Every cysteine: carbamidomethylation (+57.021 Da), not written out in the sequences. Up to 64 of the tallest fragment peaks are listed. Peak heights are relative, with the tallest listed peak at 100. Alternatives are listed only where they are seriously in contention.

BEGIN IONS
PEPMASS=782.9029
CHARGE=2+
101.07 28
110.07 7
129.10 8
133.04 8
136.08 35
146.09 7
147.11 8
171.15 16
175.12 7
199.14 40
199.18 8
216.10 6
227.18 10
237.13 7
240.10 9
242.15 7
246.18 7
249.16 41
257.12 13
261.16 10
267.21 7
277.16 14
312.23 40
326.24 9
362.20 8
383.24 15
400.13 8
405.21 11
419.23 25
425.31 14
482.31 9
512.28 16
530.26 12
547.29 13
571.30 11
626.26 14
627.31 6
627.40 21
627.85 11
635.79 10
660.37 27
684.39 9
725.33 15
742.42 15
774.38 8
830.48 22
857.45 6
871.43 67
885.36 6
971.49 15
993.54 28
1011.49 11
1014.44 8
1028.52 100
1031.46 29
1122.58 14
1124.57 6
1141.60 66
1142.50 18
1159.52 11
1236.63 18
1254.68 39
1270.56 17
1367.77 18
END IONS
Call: none found

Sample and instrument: The sample was obtained from Borreliella burgdorferi. Sample conditions: run type: fraction series; strain: B31-5A4; extract: total proteome, high pH reversed-phase fractionation; fraction: fraction 13.